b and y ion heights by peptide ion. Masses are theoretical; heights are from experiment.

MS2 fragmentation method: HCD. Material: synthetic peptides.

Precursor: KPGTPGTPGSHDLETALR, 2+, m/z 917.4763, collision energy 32
1) 175.119 (21) = y1
2) 226.155 (8) = b2
3) 283.176 (6) = b3
4) 384.224 (37) = b4
5) 460.288 (17) = y4
6) 598.307 (29) = y11²⁺
7) 639.346 (18) = b7
8) 648.831 (8) = y12²⁺
9) 702.414 (36) = y6
10) 725.868 (60) = y14²⁺
11) 776.392 (12) = y15²⁺
12) 804.902 (9) = y16²⁺
13) 817.441 (8) = y7
14) 830.420 (5) = b17²⁺
15) 853.429 (56) = y17²⁺
16) 1098.554 (7) = y10
17) 1132.538 (12) = b12
18) 1195.607 (86) = y11
19) 1296.654 (10) = y12
20) 1353.676 (9) = y13
21) 1450.729 (100) = y14
22) 1608.798 (20) = y16
23) 1705.850 (6) = y17

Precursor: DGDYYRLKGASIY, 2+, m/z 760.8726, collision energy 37
1) 173.056 (48) = b2
2) 182.081 (35) = y1
3) 288.083 (100) = b3
4) 295.165 (19) = y2
5) 451.146 (13) = b4
6) 534.759 (17) = b9²⁺
7) 570.278 (12) = b10²⁺
8) 613.794 (5) = b11²⁺
9) 614.209 (7) = b5
10) 638.351 (8) = y6
11) 770.310 (44) = b6
12) 883.394 (20) = b7
13) 907.536 (9) = y8
14) 1011.489 (32) = b8
15) 1068.511 (11) = b9
16) 1070.599 (14) = y9
17) 1139.548 (15) = b10
18) 1226.580 (17) = b11

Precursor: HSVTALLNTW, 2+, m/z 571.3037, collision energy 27
1) 205.097 (82) = y1
2) 225.098 (13) = b2
3) 305.171 (6) = b6²⁺
4) 306.145 (68) = y2
5) 324.167 (7) = b3
6) 361.713 (13) = b7²⁺
7) 418.735 (7) = b8²⁺
8) 420.188 (10) = y3
9) 425.214 (6) = b4
10) 469.259 (38) = b9²⁺
11) 496.251 (23) = b5
12) 609.336 (100) = b6
13) 722.420 (80) = b7
14) 818.441 (10) = y7
15) 836.462 (72) = b8
16) 937.510 (47) = b9

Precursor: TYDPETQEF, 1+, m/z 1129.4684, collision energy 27
1) 166.086 (6) = y1
2) 265.118 (3) = b2
3) 295.129 (4) = y2
4) 380.145 (16) = b3
5) 423.187 (8) = y3
6) 477.198 (5) = b4
7) 524.235 (12) = y4
8) 606.241 (15) = b5
9) 653.278 (2) = y5
10) 707.288 (24) = b6
11) 750.330 (100) = y6
12) 835.347 (32) = b7
13) 865.357 (14) = y7
14) 964.389 (31) = b8

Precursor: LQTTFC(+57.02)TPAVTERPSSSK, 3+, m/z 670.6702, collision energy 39
1) 147.113 (14) = y1
2) 234.145 (7) = y2
3) 242.150 (44) = b2
4) 321.177 (2) = y3
5) 343.198 (6) = b3
6) 495.764 (3) = y9²⁺
7) 505.262 (11) = y5
8) 531.283 (3) = y10²⁺
9) 579.809 (30) = y11²⁺
10) 630.333 (10) = y12²⁺
11) 661.363 (14) = y6
12) 710.348 (4) = y13²⁺
13) 790.405 (9) = y7
14) 834.406 (2) = y15²⁺
15) 891.453 (40) = y8
16) 949.445 (2) = b8
17) 990.521 (22) = y9
18) 1061.559 (18) = y10
19) 1158.611 (100) = y11
20) 1259.659 (15) = y12
21) 1419.690 (9) = y13

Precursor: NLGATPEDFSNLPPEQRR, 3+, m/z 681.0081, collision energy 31
1) 175.119 (5) = y1
2) 228.134 (23) = b2
3) 285.156 (10) = b3
4) 356.193 (4) = b4
5) 457.241 (1) = b5
6) 459.279 (3) = y3
7) 622.331 (29) = y10²⁺
8) 679.844 (8) = y11²⁺
9) 744.365 (3) = y12²⁺
10) 782.427 (5) = y6
11) 792.892 (54) = y13²⁺
12) 843.416 (20) = y14²⁺
13) 878.934 (12) = y15²⁺
14) 907.445 (100) = y16²⁺

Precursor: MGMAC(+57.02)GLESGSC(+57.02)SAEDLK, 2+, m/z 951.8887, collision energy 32
1) 147.113 (18) = y1
2) 189.069 (48) = b2
3) 260.197 (31) = y2
4) 320.110 (81) = b3
5) 375.224 (26) = y3
6) 391.147 (27) = b4
7) 504.266 (20) = y4
8) 527.229 (2) = y10²⁺
9) 551.177 (9) = b5
10) 575.304 (17) = y5
11) 608.199 (8) = b6
12) 662.336 (24) = y6
13) 721.283 (10) = b7
14) 756.819 (5) = y14²⁺
15) 792.337 (5) = y15²⁺
16) 822.366 (21) = y7
17) 850.326 (7) = b8
18) 909.398 (19) = y8
19) 937.358 (3) = b9
20) 966.420 (60) = y9
21) 994.379 (2) = b10
22) 1053.452 (100) = y10
23) 1182.494 (91) = y11
24) 1295.578 (24) = y12
25) 1352.600 (73) = y13
26) 1512.630 (42) = y14
27) 1583.668 (15) = y15
28) 1643.580 (2) = b16
29) 1771.729 (2) = y17

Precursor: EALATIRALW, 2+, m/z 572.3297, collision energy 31
1) 201.087 (50) = b2
2) 205.097 (37) = y1
3) 314.171 (20) = b3
4) 318.181 (5) = y2
5) 380.229 (2) = y6²⁺
6) 385.208 (6) = b4
7) 413.743 (2) = b8²⁺
8) 486.256 (1) = b5
9) 545.319 (21) = y4
10) 658.404 (37) = y5
11) 755.441 (3) = b7
12) 759.451 (100) = y6
13) 826.478 (8) = b8
14) 830.488 (100) = y7
15) 939.562 (21) = b9
16) 943.572 (31) = y8
17) 1014.609 (2) = y9

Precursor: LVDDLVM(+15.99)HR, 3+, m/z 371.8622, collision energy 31
1) 156.593 (1) = y2²⁺
2) 175.119 (49) = y1
3) 213.160 (26) = b2
4) 230.110 (5) = y3²⁺
5) 279.644 (18) = y4²⁺
6) 312.178 (53) = y2
7) 328.187 (6) = b3
8) 336.187 (41) = y5²⁺
9) 393.700 (28) = y6²⁺
10) 443.214 (22) = b4
11) 451.213 (53) = y7²⁺
12) 459.213 (100) = y3
13) 500.748 (16) = y8²⁺
14) 556.298 (1) = b5
15) 558.282 (91) = y4
16) 671.366 (26) = y5
17) 786.393 (21) = y6
18) 901.420 (21) = y7

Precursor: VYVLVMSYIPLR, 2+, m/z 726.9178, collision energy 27
1) 175.119 (3) = y1
2) 263.139 (55) = b2
3) 362.207 (49) = b3
4) 385.256 (38) = y3
5) 475.292 (35) = b4
6) 498.340 (18) = y4
7) 574.360 (14) = b5
8) 661.403 (22) = y5
9) 705.400 (4) = b6
10) 748.435 (51) = y6
11) 879.476 (100) = y7
12) 955.496 (2) = b8
13) 978.544 (63) = y8
14) 1091.628 (51) = y9
15) 1190.697 (25) = y10

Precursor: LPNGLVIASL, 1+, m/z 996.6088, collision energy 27
1) 211.144 (2) = b2
2) 325.187 (3) = b3
3) 382.208 (32) = b4
4) 403.255 (2) = y4
5) 495.293 (34) = b5
6) 502.324 (2) = y5
7) 594.361 (100) = b6
8) 707.445 (44) = b7
9) 778.482 (34) = b8
10) 786.472 (2) = y8
11) 865.514 (10) = b9
12) 883.525 (9) = y9

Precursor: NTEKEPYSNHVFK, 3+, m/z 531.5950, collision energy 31
1) 147.113 (51) = y1
2) 197.128 (2) = y3²⁺
3) 216.098 (43) = b2
4) 265.658 (11) = y4²⁺
5) 294.181 (55) = y2
6) 301.643 (2) = b5²⁺
7) 322.679 (9) = y5²⁺
8) 345.140 (12) = b3
9) 350.169 (13) = b6²⁺
10) 366.195 (20) = y6²⁺
11) 393.250 (22) = y3
12) 447.727 (6) = y7²⁺
13) 473.235 (7) = b4
14) 475.217 (2) = b8²⁺
15) 496.253 (83) = y8²⁺
16) 530.309 (24) = y4
17) 560.775 (7) = y9²⁺
18) 600.768 (23) = b10²⁺
19) 602.278 (41) = b5
20) 624.822 (36) = y10²⁺
21) 644.352 (27) = y5
22) 650.302 (14) = b11²⁺
23) 689.344 (50) = y11²⁺
24) 699.331 (22) = b6
25) 723.836 (8) = b12²⁺
26) 731.383 (100) = y6
27) 739.867 (38) = y12²⁺
28) 862.394 (5) = b7
29) 894.447 (23) = y7
30) 949.426 (2) = b8
31) 991.500 (87) = y8
32) 1063.469 (6) = b9
33) 1120.542 (18) = y9
34) 1248.637 (2) = y10

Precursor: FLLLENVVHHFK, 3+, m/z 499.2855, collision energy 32
1) 147.113 (17) = y1
2) 261.160 (83) = b2
3) 294.181 (31) = y2
4) 334.187 (4) = y5²⁺
5) 374.244 (10) = b3
6) 383.722 (2) = y6²⁺
7) 431.240 (55) = y3
8) 440.743 (14) = y7²⁺
9) 487.328 (2) = b4
10) 505.264 (44) = y8²⁺
11) 561.806 (82) = y9²⁺
12) 568.299 (58) = y4
13) 618.348 (100) = y10²⁺
14) 667.367 (61) = y5
15) 674.890 (23) = y11²⁺
16) 730.413 (1) = b6
17) 766.436 (19) = y6
18) 880.479 (48) = y7
19) 1009.521 (59) = y8
20) 1122.605 (17) = y9

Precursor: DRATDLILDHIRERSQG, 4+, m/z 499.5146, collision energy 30
1) 404.214 (5) = y10³⁺
2) 441.909 (4) = y11³⁺
3) 444.220 (2) = b4
4) 479.604 (1) = y12³⁺
5) 491.762 (21) = y8²⁺
6) 549.276 (22) = y9²⁺
7) 559.247 (36) = b5
8) 605.818 (100) = y10²⁺
9) 662.360 (30) = y11²⁺
10) 672.331 (38) = b6
11) 718.902 (2) = y12²⁺
12) 785.415 (6) = b7